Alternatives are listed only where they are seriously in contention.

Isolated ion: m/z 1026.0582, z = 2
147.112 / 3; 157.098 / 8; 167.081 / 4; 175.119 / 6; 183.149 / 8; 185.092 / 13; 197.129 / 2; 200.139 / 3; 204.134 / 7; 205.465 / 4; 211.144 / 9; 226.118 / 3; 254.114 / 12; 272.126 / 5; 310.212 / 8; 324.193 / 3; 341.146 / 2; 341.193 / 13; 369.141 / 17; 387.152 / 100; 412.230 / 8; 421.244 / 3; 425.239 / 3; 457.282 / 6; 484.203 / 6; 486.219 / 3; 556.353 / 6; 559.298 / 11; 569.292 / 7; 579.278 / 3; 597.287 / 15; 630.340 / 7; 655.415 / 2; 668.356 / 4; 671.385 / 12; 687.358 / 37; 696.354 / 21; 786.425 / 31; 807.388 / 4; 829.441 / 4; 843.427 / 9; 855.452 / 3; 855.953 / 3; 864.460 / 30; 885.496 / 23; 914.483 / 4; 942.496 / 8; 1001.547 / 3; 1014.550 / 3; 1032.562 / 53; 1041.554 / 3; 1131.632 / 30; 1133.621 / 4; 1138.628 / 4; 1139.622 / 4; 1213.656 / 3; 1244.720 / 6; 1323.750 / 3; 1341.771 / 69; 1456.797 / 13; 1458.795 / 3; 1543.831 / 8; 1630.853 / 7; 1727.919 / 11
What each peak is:
y1+: 147.112
VG internal: 157.098
PS-H2O internal: 167.081
PI-CO internal: 183.149
PS internal: 185.092
a2+: 197.129
y2+: 204.134
PI internal: 211.144
PSS-H2O internal: 254.114
PSS internal: 272.126
LVP internal: 310.212
b3+: 324.193
y3+: 341.193
PSSD internal: 387.152
y4+: 412.230
b4+: 421.244
DPIV internal: 425.239
PIVF internal: 457.282
PSSDP internal: 484.203
PIVFV internal: 556.353
y5+: 559.298
PSSDPI internal: 597.287
y6+: 630.340
PIVFVV internal: 655.415
y13++: 671.385
y7+: 687.358
y8+: 786.425
b8+: 807.388
y17-H2O++: 855.452
y17-NH3++: 855.953
y17++: 864.460
y9+: 885.496
y10+: 1032.562
y11+: 1131.632
y12+: 1244.720
y13+: 1341.771
y14+: 1456.797
y15+: 1543.831
y16+: 1630.853
y17+: 1727.919
Assignment: [Glu->pyro-Glu]-ELVPSSDPIVFVVGAFAHGK
Confidence: possible, 60%
Observed mass: 2050.102 Da

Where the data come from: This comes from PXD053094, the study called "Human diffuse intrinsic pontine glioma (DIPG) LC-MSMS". The specimen is from Homo sapiens. Conditions of this sample: material: anti-Flag immunoprecipitate from whole-cell lysate; extract: Flag affinity pull-down, SDS-PAGE gel bands. The protein sample was treated with trypsin for digestion. Instrument = Q Exactive HF; fragmentation = HCD.